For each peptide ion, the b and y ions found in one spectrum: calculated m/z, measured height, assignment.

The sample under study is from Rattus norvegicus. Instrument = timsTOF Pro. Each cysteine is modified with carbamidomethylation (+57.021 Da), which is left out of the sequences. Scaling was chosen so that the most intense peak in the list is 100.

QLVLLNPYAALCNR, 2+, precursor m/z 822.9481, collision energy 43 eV
(242.150,39) b2
(341.218,100) b3
(449.193,30) y3
(454.302,74) b4
(562.277,38) y4
(567.386,55) b5
(633.314,59) y5
(681.429,60) b6
(704.351,85) y6
(778.482,11) b7
(867.414,9) y7
(941.545,36) b8
(964.467,93) y8
(1078.510,54) y9
(1191.594,48) y10
(1304.678,30) y11
(1403.746,6) y12

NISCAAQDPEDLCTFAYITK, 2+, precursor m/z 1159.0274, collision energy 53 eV
(228.134,100) b2
(361.245,42) y3
(475.197,63) b4
(524.308,55) y4
(546.234,56) b5
(595.345,57) y5
(617.271,36) b6
(745.330,9) b7
(843.461,24) y7
(860.357,39) b8
(1003.492,34) y8
(1116.576,27) y9
(1457.698,17) y12

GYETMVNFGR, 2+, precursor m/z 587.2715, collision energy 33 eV
(350.135,33) b3
(379.209,16) y3
(451.182,24) b4
(493.252,31) y4
(592.320,74) y5
(681.291,14) b6
(723.361,61) y6
(824.408,100) y7
(953.451,18) y8

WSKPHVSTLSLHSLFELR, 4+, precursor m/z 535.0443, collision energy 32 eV
(451.248,50) y7²⁺
(499.266,38) b4
(507.790,38) y8²⁺
(551.306,32) y9²⁺
(564.314,29) y4
(607.848,54) y10²⁺
(658.372,31) y11²⁺
(677.398,37) y5
(764.430,100) y6
(901.489,36) y7
(1014.573,26) y8
(1101.605,25) y9
(1123.589,21) b10
(1214.689,19) y10

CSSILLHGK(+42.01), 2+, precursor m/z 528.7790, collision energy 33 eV
(246.145,28) y2
(248.070,43) b2
(335.102,24) b3
(383.204,29) y3
(496.288,44) y4
(561.270,13) b5
(609.372,100) y5
(722.456,39) y6
(809.488,41) y7
(868.435,21) b8
(896.520,22) y8

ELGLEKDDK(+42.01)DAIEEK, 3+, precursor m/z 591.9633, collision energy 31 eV
(243.134,27) b2
(276.155,35) y2
(300.155,24) b3
(393.206,31) b7²⁺
(405.198,18) y3
(437.729,45) y7²⁺
(518.282,22) y4
(535.772,21) b9²⁺
(589.319,36) y5
(593.285,7) b10²⁺
(616.804,67) y10²⁺
(681.325,100) y11²⁺
(704.346,31) y6
(737.867,26) y12²⁺
(766.378,100) y13²⁺
(785.404,27) b7
(822.920,29) y14²⁺
(874.452,16) y7
(900.431,16) b8
(989.479,23) y8
(1104.505,19) y9
(1256.600,10) b11

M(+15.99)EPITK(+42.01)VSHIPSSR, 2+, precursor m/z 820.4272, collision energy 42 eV
(446.236,100) y4
(487.222,45) b4
(559.320,24) y5
(588.270,12) b5
(696.379,33) y6
(758.375,18) b6
(783.411,72) y7
(857.444,25) b7
(882.479,33) y8
(1052.585,37) y9
(1081.535,28) b9
(1153.632,7) y10
(1194.619,16) b10
(1363.769,6) y12